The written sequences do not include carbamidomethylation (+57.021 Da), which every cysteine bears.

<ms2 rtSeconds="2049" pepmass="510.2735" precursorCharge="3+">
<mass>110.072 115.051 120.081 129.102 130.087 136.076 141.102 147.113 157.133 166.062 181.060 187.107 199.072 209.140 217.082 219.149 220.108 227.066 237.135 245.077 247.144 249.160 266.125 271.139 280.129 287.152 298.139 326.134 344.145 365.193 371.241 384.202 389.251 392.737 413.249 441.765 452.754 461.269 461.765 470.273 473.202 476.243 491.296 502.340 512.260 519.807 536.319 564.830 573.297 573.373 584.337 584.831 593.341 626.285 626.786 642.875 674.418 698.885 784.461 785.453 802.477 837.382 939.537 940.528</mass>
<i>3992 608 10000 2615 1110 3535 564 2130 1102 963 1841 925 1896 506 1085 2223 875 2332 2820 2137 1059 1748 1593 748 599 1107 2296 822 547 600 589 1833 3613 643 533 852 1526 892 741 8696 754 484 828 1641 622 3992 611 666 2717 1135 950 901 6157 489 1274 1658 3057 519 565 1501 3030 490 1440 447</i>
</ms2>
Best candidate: EDVFVHQTAIK[+114.0429]K
P(correct): 99%
Other candidates: none
Molecular formula: C68H109N19O21; Calculated monoisotopic mass: 1527.8045 Da; Mass error: -3.8 ppm; Cleavages seen: 10 of 11
Peak labels:
110.07	imm. H
120.08	imm. F
129.10	y_1-H2O
130.09	y_1-NH3
147.11	y_1
209.14	int VH-CO
217.08	a_2
219.15	int VF-CO
227.07	b_2-H2O
237.14	int VH
245.08	b_2
247.14	int VF
266.13	int HQ
326.13	b_3-H2O
344.15	b_3
365.19	int VHQ
371.24	y_2-H2O
384.20	int FVH
389.25	y_2
392.74	y_6-H2O++
461.27	y_7-H2O++
470.27	y_7++
473.20	b_4-H2O
502.34	y_3
512.26	int FVHQ
519.81	y_8++
573.37	y_4
584.34	y_9-H2O++
584.83	y_9-NH3++
593.34	y_9++
642.88	y_10++
674.42	y_5
784.46	y_6-H2O
785.45	y_6-NH3
802.48	y_6
837.38	b_7-H2O
939.54	y_7

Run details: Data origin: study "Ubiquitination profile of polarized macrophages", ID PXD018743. In terms of species, the sample is from Mus musculus. Conditions of this sample: material: macrophages; treatment: lipopolysaccharide; extract: K-ε-GG ubiquitin remnant peptide enrichment. Proteins were digested with trypsin. Instrument = Q Exactive; fragmentation = HCD.